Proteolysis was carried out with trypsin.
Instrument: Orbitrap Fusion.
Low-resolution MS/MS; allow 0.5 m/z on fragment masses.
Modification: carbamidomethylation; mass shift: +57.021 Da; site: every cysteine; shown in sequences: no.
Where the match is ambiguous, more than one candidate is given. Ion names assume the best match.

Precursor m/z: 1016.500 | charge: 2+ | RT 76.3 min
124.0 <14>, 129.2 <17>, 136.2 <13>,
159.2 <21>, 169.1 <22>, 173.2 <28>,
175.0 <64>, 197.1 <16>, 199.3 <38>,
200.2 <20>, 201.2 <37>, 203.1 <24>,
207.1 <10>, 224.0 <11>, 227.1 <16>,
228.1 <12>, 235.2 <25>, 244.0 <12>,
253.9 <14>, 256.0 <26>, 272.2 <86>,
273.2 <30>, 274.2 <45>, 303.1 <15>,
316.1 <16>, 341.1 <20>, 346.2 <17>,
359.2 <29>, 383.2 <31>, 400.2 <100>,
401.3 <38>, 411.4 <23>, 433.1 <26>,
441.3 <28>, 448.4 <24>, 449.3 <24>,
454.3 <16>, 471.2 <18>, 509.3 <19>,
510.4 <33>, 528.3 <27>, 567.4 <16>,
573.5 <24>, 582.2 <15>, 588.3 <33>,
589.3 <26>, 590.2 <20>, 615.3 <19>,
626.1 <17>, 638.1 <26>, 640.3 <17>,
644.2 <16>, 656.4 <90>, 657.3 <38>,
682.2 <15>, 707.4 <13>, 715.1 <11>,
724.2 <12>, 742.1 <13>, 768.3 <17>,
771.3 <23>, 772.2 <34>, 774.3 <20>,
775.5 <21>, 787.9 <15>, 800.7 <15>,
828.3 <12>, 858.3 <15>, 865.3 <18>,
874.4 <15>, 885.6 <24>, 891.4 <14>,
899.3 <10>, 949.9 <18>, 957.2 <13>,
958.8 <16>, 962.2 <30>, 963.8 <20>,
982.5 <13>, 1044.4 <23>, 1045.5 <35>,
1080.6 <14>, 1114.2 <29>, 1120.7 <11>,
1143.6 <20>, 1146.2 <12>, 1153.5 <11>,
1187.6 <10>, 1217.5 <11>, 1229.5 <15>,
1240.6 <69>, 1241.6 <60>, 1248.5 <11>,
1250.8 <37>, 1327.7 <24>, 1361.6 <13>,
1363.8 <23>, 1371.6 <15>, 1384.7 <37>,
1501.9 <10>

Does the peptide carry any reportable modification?
No, none to report.

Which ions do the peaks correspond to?
y1 +R at 175.0, y3 +GA at 303.1, y4 +P at 400.2, y5 +A at 471.2, y6 +G at 528.3, y8 +GA at 656.4, y9 +D at 771.3, y11 +CI at 1044.4, y12 +V at 1143.6, y13 +P at 1240.6, y14 +S at 1327.7, y15 +G at 1384.7, b2 +IS at 201.2, y4-NH3 at 383.2, a2 at 173.2, a3 at 272.2, a4 at 359.2, y4 iso1 at 401.3, y8 iso1 at 657.3, y13 iso1 at 1241.6

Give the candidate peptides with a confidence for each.
- ISVSFNGSPVCIDGAGAPGAR (0.99)

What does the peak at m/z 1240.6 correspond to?
The signal at m/z 1240.6 corresponds to y13, namely the last 13 residues (PVCIDGAGAPGAR), charge 1+.

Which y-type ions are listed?
y1, y3, y4, y5, y6, y8, y9, y11, y12, y13, y14 and y15.

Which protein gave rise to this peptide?
Arginine biosynthesis bifunctional protein ArgJ (argJ, A0QYT1), residues 336 to 356.

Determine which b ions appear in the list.
b2.